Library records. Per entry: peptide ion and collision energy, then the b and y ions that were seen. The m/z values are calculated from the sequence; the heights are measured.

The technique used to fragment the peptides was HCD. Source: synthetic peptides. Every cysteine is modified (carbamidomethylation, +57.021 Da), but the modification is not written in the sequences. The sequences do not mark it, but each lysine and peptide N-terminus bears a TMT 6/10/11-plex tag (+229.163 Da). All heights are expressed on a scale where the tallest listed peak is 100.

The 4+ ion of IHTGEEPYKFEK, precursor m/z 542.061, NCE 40
1) 240.660 = 47 b2^2+
2) 291.184 = 25 b3^2+
3) 319.695 = 39 b4^2+
4) 343.254 = 98 b1
5) 376.276 = 60 y1
6) 384.216 = 40 b5^2+
7) 423.925 = 4 y6^3+
8) 448.737 = 14 b6^2+
9) 480.313 = 79 b2
10) 497.264 = 4 b7^2+
11) 505.318 = 69 y2
12) 581.361 = 10 b3
13) 586.858 = 42 y5^2+
14) 635.384 = 100 y6^2+
15) 638.382 = 11 b4
16) 652.387 = 45 y3
17) 699.905 = 10 y7^2+
18) 767.425 = 21 b5
19) 792.937 = 11 y9^2+
20) 895.480 = 5 b11^2+
21) 896.468 = 15 b6

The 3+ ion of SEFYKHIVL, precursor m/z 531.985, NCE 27
1) 231.170 = 10 y2
2) 344.254 = 2 y3
3) 481.313 = 5 y4
4) 557.321 = 53 b5^2+
5) 574.855 = 2 y7^2+
6) 593.313 = 3 b3
7) 625.850 = 100 b6^2+
8) 682.392 = 18 b7^2+

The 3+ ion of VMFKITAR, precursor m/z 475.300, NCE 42
1) 175.119 = 100 y1
2) 246.156 = 12 y2
3) 329.239 = 40 b1
4) 347.204 = 13 y3
5) 409.276 = 3 y5^2+
6) 460.279 = 43 b2
7) 482.811 = 88 y6^2+
8) 539.348 = 20 b5^2+
9) 548.331 = 19 y7^2+
10) 589.872 = 11 b6^2+
11) 607.348 = 12 b3
12) 625.391 = 14 b7^2+
13) 817.546 = 1 y5
14) 964.605 = 3 b4
15) 1095.655 = 6 y7

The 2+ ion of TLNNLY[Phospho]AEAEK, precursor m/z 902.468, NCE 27
1) 331.218 = 24 b1
2) 376.276 = 100 y1
3) 444.302 = 28 b2
4) 505.318 = 23 y2
5) 558.345 = 17 b3
6) 576.355 = 31 y3
7) 672.388 = 18 b4
8) 705.398 = 10 y4
9) 776.435 = 19 y5
10) 785.472 = 20 b5
11) 1019.465 = 15 y6
12) 1028.502 = 13 b6
13) 1132.549 = 12 y7
14) 1228.581 = 11 b8
15) 1246.592 = 13 y8
16) 1299.618 = 8 b9
17) 1360.635 = 21 y9
18) 1428.661 = 23 b10
19) 1473.719 = 9 y10

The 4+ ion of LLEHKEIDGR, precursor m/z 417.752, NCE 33
1) 175.119 = 13 y1
2) 232.140 = 74 y2
3) 343.254 = 26 b1
4) 347.167 = 30 y3
5) 360.571 = 38 b5^3+
6) 361.724 = 48 b4^2+
7) 361.875 = 18 y7^3+
8) 403.585 = 33 b6^3+
9) 441.280 = 3 b7^3+
10) 456.338 = 36 b2
11) 460.251 = 23 y4
12) 473.780 = 67 y6^2+
13) 479.622 = 12 b8^3+
14) 498.629 = 5 b9^3+
15) 540.352 = 5 b5^2+
16) 542.309 = 19 y7^2+
17) 585.381 = 100 b3
18) 589.294 = 36 y5
19) 604.874 = 5 b6^2+
20) 606.830 = 4 y8^2+
21) 663.372 = 5 y9^2+
22) 722.440 = 2 b4

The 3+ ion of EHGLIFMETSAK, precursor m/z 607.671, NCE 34
1) 248.639 = 2 b2^2+
2) 267.676 = 2 y3^2+
3) 277.150 = 19 b3^2+
4) 318.200 = 1 y4^2+
5) 333.692 = 70 b4^2+
6) 359.213 = 2 b1
7) 376.276 = 30 y1
8) 390.234 = 100 b5^2+
9) 447.313 = 43 y2
10) 463.768 = 56 b6^2+
11) 496.272 = 5 b2
12) 529.289 = 7 b7^2+
13) 534.345 = 59 y3
14) 553.293 = 23 b3
15) 593.810 = 14 b8^2+
16) 635.393 = 58 y4
17) 644.334 = 2 b9^2+
18) 666.377 = 59 b4
19) 764.435 = 37 y5
20) 779.461 = 40 b5
21) 895.476 = 19 y6
22) 926.530 = 18 b6
23) 1042.544 = 8 y7
24) 1057.570 = 4 b7
25) 1186.613 = 2 b8

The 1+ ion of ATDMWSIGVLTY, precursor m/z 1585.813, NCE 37
1) 283.129 = 1 y2
2) 301.207 = 11 b1
3) 402.255 = 7 b2
4) 517.282 = 100 b3
5) 648.322 = 51 b4
6) 834.402 = 35 b5
7) 921.434 = 50 b6
8) 1034.518 = 11 b7
9) 1091.539 = 39 b8
10) 1190.608 = 8 b9
11) 1303.692 = 1 b10

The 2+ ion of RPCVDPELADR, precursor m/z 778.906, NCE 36
1) 175.119 = 41 y1
2) 290.146 = 2 y2
3) 386.271 = 20 b1
4) 429.229 = 11 b5^2+
5) 474.267 = 13 y4
6) 542.276 = 5 b7^2+
7) 598.818 = 3 b8^2+
8) 634.337 = 1 b9^2+
9) 691.850 = 5 b10^2+
10) 700.362 = 100 y6
11) 742.423 = 2 b4
12) 815.389 = 2 y7
13) 857.450 = 85 b5
14) 1083.545 = 5 b7
15) 1171.541 = 17 y10
16) 1267.667 = 1 b9
17) 1382.694 = 11 b10

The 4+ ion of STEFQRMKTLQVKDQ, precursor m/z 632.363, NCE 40
1) 147.076 = 26 y1
2) 262.103 = 7 y2
3) 317.202 = 15 b1
4) 418.250 = 20 b2
5) 473.297 = 12 y8^3+
6) 489.764 = 15 b6^2+
7) 523.294 = 9 b9^3+
8) 547.292 = 100 b3
9) 560.988 = 7 b10^3+
10) 569.011 = 5 y10^3+
11) 603.675 = 25 b11^3+
12) 619.361 = 49 y3
13) 636.697 = 9 b12^3+
14) 660.720 = 19 y12^3+
15) 694.361 = 36 b4
16) 703.735 = 17 y13^3+
17) 709.443 = 16 y8^2+
18) 718.430 = 48 y4
19) 737.417 = 12 y14^3+
20) 774.963 = 12 y9^2+
21) 784.437 = 19 b9^2+
22) 822.419 = 12 b5
23) 840.979 = 9 b10^2+
24) 846.488 = 22 y5
25) 905.008 = 16 b11^2+
26) 954.542 = 6 b12^2+
27) 959.572 = 10 y6
28) 1060.620 = 7 y7